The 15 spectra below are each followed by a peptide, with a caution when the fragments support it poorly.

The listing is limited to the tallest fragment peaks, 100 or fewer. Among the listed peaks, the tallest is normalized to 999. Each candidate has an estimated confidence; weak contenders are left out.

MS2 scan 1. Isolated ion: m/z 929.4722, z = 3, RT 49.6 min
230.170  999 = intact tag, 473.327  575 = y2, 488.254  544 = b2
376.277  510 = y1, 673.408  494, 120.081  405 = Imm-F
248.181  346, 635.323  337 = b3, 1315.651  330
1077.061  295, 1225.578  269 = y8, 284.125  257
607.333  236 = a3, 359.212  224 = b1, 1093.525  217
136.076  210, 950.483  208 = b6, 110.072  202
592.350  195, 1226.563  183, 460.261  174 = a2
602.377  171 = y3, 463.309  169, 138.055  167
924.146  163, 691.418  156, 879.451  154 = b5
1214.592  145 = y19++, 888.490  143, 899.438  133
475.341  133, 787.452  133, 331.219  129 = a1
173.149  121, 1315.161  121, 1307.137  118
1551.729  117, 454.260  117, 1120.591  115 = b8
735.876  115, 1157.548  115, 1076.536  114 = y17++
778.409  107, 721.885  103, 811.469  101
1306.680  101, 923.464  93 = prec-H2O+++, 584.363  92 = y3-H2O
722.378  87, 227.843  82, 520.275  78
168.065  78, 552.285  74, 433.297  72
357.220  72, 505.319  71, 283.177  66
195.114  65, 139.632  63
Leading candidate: (tmt)-EEFPFALGVQTLPQTC(cam)DEPK(tmt) and a sodium ion in place of a proton (+21.982 Da), position not fixed by the fragments
Confidence: fairly confident

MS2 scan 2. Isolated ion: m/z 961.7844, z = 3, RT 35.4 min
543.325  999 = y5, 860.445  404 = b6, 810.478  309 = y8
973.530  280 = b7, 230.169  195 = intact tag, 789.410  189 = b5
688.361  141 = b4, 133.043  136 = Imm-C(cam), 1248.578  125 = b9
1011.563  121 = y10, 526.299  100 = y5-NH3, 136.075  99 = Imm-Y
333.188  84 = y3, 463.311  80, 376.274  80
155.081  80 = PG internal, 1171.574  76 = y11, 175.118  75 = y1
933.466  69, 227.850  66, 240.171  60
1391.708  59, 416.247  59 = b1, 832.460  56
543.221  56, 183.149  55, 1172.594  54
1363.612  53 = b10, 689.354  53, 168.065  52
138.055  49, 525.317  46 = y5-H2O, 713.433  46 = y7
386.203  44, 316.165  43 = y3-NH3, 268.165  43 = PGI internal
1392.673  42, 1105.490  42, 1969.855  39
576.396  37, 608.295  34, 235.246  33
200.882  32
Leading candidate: (tmt)-WSGQTAIC(cam)DN(deam)GAGYC(cam)SNPGIPIGTR at M+1
Confidence: fairly confident
Calculated monoisotopic mass: 2881.3326 Da

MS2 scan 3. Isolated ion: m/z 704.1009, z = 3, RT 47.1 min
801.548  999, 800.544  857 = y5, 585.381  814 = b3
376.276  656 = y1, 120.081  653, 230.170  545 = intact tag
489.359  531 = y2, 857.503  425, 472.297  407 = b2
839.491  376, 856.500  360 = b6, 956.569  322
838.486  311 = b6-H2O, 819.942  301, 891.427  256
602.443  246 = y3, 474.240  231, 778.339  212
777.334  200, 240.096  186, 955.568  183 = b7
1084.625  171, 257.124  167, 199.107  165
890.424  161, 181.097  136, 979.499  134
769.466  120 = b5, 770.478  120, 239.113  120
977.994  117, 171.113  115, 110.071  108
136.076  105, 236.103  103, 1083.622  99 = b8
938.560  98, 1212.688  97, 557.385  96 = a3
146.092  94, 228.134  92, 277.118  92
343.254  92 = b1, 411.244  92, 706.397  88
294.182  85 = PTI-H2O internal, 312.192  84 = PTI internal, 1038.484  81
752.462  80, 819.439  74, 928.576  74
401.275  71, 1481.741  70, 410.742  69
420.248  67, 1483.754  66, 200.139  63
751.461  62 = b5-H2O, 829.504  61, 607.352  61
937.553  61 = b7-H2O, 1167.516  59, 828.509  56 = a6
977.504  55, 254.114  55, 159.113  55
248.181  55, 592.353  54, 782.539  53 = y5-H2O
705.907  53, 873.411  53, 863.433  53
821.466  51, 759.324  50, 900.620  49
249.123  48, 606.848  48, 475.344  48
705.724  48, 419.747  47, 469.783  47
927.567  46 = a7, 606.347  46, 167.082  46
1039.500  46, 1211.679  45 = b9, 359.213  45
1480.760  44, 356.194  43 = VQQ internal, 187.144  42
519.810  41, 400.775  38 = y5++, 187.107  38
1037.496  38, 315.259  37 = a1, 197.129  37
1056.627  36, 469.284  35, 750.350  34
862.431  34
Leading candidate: (tmt)-IEIPSSVQQVPTIIK(tmt)
Confidence: confident
Calculated monoisotopic mass: 2109.2815 Da

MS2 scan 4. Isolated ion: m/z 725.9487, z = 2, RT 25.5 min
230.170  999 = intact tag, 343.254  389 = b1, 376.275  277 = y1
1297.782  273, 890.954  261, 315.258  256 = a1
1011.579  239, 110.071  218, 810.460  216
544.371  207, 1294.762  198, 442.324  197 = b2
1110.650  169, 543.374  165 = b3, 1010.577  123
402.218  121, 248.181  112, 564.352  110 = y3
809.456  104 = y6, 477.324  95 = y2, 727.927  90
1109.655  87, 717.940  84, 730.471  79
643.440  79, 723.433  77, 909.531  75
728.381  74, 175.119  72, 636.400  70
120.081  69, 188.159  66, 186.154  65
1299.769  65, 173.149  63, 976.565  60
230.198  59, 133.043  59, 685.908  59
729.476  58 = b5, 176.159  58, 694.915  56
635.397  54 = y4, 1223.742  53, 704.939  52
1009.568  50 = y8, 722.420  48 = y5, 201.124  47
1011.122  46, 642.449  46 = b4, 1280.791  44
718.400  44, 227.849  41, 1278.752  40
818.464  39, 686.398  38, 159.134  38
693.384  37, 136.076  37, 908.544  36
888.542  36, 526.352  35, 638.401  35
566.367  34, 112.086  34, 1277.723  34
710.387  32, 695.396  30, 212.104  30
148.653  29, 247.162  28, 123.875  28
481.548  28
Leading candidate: (tmt)-LVTVSSASTK(tmt)
Confidence: confident
Calculated monoisotopic mass: 1449.8808 Da

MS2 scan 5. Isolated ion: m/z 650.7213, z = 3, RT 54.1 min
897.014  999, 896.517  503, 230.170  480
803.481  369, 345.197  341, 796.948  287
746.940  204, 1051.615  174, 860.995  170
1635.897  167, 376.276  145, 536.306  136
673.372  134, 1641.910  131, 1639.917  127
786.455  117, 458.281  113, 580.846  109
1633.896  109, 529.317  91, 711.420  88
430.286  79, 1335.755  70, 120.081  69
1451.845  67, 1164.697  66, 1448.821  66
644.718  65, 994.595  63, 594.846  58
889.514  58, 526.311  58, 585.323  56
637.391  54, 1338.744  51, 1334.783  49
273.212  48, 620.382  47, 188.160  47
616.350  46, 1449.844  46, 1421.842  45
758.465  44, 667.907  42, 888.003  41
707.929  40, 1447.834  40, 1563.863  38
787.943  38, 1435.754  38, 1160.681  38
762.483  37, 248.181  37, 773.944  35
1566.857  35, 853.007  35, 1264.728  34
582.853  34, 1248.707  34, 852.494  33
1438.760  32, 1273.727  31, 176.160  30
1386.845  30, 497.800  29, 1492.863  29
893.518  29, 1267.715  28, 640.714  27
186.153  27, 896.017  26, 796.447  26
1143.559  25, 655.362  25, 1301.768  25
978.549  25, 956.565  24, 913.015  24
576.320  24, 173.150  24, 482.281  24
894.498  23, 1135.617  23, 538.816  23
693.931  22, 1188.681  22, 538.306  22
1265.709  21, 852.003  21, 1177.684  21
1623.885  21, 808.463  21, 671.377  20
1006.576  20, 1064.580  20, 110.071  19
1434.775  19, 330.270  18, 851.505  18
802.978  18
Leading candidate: unidentified

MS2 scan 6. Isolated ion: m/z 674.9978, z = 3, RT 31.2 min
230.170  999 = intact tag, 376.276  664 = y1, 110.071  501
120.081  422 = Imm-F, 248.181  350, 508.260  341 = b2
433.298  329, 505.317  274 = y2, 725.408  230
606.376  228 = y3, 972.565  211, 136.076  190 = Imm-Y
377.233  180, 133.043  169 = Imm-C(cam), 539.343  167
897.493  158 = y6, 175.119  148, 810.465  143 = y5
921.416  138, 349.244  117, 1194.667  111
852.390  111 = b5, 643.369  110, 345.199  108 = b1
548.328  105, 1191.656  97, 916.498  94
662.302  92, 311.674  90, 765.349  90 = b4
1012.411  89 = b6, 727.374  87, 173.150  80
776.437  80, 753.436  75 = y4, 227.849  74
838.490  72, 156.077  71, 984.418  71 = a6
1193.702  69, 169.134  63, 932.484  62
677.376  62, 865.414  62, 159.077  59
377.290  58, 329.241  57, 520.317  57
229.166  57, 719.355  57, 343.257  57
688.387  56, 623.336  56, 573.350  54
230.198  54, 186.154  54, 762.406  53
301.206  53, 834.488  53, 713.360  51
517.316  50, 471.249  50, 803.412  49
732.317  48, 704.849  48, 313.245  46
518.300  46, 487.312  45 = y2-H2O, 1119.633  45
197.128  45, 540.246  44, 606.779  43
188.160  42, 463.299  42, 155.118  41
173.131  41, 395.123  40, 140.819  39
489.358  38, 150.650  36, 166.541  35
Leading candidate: (tmt)-DYPC(cam)SC(cam)ISGFTEK(tmt) at M+1
Confidence: confident
Calculated monoisotopic mass: 2020.9640 Da

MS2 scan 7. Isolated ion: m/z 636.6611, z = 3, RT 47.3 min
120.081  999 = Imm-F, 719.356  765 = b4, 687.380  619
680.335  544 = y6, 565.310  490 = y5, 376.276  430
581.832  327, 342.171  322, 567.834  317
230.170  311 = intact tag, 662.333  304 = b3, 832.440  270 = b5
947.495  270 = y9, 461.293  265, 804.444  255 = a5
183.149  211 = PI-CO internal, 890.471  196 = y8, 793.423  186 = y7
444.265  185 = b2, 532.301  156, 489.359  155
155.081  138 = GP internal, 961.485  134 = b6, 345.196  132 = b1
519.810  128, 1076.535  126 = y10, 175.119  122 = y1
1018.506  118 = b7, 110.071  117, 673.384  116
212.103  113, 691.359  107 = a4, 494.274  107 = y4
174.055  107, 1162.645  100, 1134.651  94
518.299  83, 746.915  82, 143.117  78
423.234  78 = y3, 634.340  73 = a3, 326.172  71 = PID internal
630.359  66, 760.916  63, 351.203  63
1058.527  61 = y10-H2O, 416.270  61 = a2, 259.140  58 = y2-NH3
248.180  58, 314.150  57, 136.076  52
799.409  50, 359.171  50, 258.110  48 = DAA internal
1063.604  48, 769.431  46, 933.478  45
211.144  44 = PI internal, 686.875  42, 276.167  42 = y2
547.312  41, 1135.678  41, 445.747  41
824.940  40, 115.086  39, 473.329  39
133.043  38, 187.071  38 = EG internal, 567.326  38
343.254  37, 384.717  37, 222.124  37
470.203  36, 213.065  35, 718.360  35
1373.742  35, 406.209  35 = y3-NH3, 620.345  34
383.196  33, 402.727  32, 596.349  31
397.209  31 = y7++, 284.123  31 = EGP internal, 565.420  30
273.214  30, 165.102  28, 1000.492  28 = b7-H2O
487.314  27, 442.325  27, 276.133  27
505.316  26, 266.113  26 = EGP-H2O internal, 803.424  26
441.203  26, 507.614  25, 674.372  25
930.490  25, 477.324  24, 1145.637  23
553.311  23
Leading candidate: (tmt)-DVW(diox)GIEGPIDAAFTR
Confidence: fairly confident
Calculated monoisotopic mass: 1906.9628 Da

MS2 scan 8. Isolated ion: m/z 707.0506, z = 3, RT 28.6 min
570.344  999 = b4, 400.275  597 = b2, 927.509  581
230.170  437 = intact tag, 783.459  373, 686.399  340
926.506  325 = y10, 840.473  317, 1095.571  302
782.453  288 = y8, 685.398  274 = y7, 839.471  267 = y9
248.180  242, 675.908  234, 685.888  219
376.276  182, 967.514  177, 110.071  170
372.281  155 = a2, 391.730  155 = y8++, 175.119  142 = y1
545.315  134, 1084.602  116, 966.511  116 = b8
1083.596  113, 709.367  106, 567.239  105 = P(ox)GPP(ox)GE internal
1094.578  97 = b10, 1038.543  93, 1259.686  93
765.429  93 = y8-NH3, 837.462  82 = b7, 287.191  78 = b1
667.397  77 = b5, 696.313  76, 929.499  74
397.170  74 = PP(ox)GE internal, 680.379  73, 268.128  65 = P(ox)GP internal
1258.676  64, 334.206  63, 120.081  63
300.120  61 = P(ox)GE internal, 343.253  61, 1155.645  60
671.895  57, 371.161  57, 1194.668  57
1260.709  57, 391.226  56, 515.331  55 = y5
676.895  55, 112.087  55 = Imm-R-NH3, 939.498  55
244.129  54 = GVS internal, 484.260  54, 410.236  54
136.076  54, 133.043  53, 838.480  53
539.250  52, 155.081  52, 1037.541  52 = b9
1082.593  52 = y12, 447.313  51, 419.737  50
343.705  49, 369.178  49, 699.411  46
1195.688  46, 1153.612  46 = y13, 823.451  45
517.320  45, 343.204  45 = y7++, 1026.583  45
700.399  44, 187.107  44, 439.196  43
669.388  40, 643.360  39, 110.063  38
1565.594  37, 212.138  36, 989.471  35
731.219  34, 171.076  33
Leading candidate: (tmt)-GLP(ox)GPP(ox)GEAGVSGPP(ox)GGIGLR
Confidence: leaning

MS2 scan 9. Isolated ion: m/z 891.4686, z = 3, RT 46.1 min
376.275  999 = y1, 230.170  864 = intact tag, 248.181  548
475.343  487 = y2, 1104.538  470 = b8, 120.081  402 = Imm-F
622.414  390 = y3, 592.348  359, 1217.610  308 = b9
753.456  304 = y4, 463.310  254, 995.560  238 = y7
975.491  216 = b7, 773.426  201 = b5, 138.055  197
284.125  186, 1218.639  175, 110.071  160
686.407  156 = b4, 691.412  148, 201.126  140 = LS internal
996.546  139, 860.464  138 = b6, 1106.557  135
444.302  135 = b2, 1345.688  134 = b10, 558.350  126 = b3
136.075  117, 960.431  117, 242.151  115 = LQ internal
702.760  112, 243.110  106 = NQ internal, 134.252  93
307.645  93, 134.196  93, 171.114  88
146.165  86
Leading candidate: (tmt)-TLNQSSDELQLSMGNAMFVK(tmt) at M+1
Confidence: confident
Calculated monoisotopic mass: 2670.3763 Da

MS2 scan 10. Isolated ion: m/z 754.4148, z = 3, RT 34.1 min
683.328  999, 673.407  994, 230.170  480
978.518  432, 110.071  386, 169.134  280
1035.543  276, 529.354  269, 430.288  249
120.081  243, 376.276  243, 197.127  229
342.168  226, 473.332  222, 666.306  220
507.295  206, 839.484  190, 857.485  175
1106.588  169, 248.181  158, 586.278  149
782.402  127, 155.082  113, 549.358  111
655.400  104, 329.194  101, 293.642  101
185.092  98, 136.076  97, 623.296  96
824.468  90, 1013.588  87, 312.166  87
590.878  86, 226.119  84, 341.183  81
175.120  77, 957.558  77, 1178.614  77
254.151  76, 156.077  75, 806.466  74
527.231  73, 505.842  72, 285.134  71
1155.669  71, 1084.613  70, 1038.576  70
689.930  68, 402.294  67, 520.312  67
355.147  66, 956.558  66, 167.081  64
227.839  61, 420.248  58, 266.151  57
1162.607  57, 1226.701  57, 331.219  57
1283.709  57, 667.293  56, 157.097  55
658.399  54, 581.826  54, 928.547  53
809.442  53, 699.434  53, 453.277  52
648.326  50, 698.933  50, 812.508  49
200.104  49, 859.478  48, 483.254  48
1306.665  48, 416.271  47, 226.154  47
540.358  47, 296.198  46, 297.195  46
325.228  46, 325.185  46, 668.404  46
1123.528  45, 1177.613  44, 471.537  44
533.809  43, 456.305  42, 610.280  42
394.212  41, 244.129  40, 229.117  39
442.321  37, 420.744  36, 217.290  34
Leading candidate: not identified

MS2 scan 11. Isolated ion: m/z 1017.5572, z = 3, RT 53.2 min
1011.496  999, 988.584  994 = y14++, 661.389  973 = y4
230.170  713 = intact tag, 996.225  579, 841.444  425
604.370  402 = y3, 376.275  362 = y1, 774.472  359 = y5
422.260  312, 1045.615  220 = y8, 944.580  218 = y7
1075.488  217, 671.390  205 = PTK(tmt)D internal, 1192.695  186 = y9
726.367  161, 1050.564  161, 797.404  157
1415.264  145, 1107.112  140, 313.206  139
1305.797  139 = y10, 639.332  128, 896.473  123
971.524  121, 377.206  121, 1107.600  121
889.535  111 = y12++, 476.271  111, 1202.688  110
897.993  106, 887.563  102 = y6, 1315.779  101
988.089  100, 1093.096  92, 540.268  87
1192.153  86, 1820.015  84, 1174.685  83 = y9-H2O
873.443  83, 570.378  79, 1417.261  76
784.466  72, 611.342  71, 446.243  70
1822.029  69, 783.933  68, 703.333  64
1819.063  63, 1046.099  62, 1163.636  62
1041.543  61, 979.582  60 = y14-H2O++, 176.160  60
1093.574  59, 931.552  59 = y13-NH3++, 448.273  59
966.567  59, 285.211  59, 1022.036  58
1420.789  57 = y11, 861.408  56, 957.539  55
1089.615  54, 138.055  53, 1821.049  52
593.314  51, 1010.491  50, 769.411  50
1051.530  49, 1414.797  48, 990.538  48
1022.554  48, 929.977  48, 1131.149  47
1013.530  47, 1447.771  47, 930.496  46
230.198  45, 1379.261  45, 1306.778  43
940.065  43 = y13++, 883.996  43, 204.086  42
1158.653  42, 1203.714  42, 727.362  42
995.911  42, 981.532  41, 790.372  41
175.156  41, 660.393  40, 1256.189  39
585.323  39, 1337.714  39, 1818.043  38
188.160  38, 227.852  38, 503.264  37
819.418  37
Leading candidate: (tmt)-MYYSAVEPTK(tmt)DIFTGLIGPMK(tmt) at M+2
Confidence: fairly confident
Calculated monoisotopic mass: 3047.6684 Da

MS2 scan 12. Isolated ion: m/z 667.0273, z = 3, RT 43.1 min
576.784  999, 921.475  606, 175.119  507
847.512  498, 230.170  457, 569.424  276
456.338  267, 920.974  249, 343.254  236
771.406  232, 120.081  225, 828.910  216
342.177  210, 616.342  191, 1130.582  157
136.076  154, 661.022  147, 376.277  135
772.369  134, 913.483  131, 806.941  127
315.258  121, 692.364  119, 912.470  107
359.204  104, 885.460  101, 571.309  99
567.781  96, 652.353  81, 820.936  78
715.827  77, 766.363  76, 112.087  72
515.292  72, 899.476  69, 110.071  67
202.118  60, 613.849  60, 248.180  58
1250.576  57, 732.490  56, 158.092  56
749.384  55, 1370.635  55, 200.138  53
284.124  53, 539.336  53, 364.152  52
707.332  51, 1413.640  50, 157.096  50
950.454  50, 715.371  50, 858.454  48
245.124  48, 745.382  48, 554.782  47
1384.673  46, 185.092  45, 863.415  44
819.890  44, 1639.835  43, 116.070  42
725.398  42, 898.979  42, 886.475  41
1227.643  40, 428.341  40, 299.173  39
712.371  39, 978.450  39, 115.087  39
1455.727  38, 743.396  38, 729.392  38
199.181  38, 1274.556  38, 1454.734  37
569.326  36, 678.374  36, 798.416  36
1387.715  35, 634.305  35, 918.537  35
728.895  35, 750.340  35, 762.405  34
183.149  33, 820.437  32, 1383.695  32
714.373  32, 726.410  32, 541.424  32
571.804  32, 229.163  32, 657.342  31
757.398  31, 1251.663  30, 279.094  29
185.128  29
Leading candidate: unidentified

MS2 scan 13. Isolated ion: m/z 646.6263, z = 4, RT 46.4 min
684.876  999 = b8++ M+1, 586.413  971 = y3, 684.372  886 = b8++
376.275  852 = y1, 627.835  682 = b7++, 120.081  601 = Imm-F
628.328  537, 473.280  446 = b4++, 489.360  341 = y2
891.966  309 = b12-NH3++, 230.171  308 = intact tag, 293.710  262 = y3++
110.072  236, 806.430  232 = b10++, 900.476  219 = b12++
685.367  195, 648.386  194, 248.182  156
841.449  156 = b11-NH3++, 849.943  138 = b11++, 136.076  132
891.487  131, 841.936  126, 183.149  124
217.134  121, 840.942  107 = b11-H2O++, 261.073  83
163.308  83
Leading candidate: (tmt)-TC(cam)PK(tmt)PD(-h2o)DLPFSTVVPLK(tmt)
Confidence: tentative
Other possibilities: (tmt)-TC(cam)PK(tmt)PDD(-h2o)LPFSTVVPLK(tmt) (tentative)
The site of the modification is ambiguous.

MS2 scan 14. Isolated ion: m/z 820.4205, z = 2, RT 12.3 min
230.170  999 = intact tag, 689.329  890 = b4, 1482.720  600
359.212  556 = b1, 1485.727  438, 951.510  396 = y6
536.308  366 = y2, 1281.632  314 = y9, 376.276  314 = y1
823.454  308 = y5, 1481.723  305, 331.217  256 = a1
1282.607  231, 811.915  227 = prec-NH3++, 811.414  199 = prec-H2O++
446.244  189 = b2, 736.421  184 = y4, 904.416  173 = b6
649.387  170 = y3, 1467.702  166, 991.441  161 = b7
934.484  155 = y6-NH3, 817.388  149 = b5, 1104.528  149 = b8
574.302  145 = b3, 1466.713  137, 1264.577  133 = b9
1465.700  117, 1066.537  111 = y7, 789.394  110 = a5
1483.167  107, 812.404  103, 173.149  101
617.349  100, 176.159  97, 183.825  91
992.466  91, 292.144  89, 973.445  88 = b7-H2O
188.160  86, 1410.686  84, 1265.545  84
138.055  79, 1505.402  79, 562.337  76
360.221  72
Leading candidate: (tmt)-ESQDQSSLC(cam)K(tmt)
Confidence: confident
Calculated monoisotopic mass: 1638.8289 Da

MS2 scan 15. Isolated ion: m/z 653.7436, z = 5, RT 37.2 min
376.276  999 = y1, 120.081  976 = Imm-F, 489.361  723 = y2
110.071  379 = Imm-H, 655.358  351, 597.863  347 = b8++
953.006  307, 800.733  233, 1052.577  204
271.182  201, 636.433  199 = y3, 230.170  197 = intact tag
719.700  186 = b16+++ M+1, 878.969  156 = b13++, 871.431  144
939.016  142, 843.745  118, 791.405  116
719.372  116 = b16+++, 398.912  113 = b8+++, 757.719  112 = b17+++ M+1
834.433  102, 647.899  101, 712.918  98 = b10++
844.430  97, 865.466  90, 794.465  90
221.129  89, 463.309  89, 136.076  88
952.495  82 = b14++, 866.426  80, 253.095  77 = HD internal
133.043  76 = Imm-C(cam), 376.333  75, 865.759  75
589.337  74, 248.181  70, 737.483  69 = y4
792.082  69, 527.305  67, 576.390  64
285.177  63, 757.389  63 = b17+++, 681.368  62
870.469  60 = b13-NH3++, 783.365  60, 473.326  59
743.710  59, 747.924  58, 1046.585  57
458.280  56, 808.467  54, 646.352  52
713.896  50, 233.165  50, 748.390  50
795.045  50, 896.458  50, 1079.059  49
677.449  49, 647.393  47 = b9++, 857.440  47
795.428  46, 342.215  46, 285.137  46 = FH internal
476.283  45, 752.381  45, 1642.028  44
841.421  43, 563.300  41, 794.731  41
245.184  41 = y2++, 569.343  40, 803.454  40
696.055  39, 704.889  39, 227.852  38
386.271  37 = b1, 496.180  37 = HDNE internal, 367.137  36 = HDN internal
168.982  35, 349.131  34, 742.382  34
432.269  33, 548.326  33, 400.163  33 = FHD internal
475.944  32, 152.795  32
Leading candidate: (tmt)-RLVRPEVDVMC(cam)TAFHDNEETFLK(tmt)
Confidence: confident
Calculated monoisotopic mass: 3263.6837 Da

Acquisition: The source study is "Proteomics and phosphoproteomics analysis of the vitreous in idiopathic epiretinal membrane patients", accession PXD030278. The sample material stems from Homo sapiens. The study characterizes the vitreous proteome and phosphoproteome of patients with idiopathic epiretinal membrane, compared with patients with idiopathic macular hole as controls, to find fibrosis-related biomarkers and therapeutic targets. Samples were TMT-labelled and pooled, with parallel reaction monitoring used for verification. The sample: material: vitreous humor. Proteins were proteolysed with trypsin. The measurements used Orbitrap Exploris 480 as the mass spectrometer and HCD for fragmentation.